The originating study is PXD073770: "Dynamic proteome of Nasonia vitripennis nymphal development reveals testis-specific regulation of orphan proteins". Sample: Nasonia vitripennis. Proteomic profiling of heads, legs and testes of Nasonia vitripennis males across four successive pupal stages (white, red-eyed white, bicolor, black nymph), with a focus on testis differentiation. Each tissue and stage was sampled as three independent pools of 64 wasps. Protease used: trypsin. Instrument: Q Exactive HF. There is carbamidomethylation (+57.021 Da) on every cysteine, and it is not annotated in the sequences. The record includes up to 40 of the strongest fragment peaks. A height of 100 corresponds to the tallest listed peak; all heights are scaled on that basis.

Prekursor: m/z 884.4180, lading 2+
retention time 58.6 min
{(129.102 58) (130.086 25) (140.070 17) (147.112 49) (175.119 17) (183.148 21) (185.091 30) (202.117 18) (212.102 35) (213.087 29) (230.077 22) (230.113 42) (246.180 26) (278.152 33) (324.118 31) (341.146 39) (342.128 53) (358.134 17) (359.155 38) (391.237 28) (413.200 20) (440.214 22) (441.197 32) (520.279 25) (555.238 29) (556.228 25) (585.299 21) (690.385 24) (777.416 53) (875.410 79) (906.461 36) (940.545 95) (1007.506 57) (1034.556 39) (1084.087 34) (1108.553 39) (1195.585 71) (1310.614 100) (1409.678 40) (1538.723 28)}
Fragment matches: 147.11 -> y1; 278.15 -> y2; 391.24 -> y3; 520.28 -> y4; 690.39 -> y6; 777.42 -> y7; 906.46 -> y8; 1007.51 -> y9; 1108.55 -> y10; 1195.59 -> y11; 1310.61 -> y12; 1409.68 -> y13; 1538.72 -> y14; 230.11 -> b2; 359.16 -> b3; 129.10 -> y1-H2O; 130.09 -> y1-NH3; 212.10 -> b2-H2O; 213.09 -> b2-NH3; 341.15 -> b3-H2O; 342.13 -> b3-NH3; 440.21 -> b4-H2O; 441.20 -> b4-NH3; 555.24 -> b5-H2O; 556.23 -> b5-NH3; 202.12 -> a2; 875.41 -> precursor-H2O++
Call: QTEVDSTTESGLELMK (very high)
Mods: none | Molecular formula: C72H122N18O31S | Mass error: -1.7 ppm | Share of listed intensity explained: 74% | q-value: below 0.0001 | Measured neutral mass: 1766.821 Da | Residues whose order the peaks leave open: Q1-T2, G11-L12